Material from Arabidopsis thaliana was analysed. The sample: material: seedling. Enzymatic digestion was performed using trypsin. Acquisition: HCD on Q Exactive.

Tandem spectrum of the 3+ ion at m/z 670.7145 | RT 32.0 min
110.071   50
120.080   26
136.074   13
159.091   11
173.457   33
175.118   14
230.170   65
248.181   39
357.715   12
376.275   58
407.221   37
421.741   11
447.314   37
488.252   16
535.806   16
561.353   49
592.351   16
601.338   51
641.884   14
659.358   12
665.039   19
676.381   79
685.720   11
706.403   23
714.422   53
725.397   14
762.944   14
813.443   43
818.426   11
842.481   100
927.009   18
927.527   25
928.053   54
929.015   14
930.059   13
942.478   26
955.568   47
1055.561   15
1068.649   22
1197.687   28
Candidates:
1. [TMT6plex]-EELLQLLEHDNAK[TMT6plex] | 99%
Mods: a TMT 6/10/11-plex tag on the N-terminus and a TMT 6/10/11-plex tag on K13; Chemical formula: C83[13C]8H150N20[15N]2O28; Monoisotopic mass: 2009.1199 Da; Precursor error: +0.9 ppm; Matched intensity: 68%; Measured neutral mass: 2009.122 Da; Residues whose order the peaks leave open: E1-E2
Peaks accounted for: b5 = 842.481 | y4 = 676.381 | tag ion = 230.170 | y1 = 376.275 | b4 = 714.422 | b3 = 601.338 | Imm-H = 110.071 | y3 = 561.353 | b6 = 955.568 | y5 = 813.443 | y5++ = 407.221 | y2 = 447.314 | b8 = 1197.687 | y6 = 942.478 | b7 = 1068.649 | precursor-NH3+++ = 665.039 | b2 = 488.252 | y7 = 1055.561 | b10++ = 725.397 | y4-NH3 = 659.358